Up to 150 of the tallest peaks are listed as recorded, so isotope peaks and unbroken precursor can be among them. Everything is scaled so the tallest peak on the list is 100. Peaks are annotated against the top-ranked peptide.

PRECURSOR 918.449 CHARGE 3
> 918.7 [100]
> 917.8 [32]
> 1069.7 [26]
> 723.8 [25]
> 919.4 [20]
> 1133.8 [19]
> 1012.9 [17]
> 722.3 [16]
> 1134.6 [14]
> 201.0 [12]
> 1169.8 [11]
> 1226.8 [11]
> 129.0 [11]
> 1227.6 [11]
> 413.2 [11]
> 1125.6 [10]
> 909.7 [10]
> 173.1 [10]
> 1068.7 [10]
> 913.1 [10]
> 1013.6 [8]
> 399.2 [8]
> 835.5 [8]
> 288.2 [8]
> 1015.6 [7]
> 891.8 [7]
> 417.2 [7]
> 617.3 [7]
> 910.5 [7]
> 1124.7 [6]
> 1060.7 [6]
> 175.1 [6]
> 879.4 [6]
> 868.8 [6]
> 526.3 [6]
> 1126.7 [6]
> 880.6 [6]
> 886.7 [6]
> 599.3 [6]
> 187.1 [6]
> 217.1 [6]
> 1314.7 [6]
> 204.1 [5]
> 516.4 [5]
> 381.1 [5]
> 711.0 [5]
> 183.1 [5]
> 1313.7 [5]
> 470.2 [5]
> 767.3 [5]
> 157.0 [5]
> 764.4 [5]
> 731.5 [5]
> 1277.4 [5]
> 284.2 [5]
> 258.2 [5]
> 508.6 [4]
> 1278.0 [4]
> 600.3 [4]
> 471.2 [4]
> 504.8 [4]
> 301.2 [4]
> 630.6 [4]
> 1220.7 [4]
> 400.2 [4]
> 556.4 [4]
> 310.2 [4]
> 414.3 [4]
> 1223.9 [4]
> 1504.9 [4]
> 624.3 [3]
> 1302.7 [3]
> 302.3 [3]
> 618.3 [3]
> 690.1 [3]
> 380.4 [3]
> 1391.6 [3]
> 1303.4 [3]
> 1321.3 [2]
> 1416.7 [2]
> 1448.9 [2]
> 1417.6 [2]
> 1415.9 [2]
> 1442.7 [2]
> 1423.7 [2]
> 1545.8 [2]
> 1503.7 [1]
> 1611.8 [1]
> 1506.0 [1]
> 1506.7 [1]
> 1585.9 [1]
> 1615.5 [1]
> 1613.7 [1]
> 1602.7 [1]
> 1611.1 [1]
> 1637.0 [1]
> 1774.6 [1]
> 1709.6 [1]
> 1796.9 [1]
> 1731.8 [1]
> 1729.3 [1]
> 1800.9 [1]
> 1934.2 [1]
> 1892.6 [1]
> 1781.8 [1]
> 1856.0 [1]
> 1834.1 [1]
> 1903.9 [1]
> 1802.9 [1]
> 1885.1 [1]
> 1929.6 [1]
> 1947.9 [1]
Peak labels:
413.2,y3
526.3,y4
722.3,y6
1068.7,y10
1125.6,y11
1313.7,y13
891.8,y17++
1012.9,y19++
1133.8,y21++
1277.4,y24++
201.0,b2
417.2,b4
617.3,b6
764.4,b14++
129.0,y1-H2O
258.2,y2-H2O
1124.7,y21-H2O++
183.1,b2-H2O
284.2,b3-H2O
399.2,b4-H2O
470.2,b5-H2O
599.3,b6-H2O
1611.8,b15-NH3
173.1,a2
1226.8,y23++ or y12
414.3,y3 13C
618.3,b6 13C
1126.7,y11 13C
Best hit: EATDAELNQLRAQSTGGSSDPVLHEK (prob. 0.99)
Modifications: none
Chemical formula: C113H185N35O45
Calculated mass: 2752.3264 Da
Explained intensity: 31%
Bond coverage: 13 of 25
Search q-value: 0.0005
Observed mass: 2752.325 Da

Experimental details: In terms of species, the sample is from Mus musculus. Sample conditions: strain: Swiss; material: brain synaptic membrane fraction; time: postnatal day 15; extract: immunoprecipitation, on-bead tryptic digest. Protease used: trypsin. Instrument: Orbitrap Fusion Lumos (fragmentation by HCD). Fragment m/z values are accurate only to about 0.5.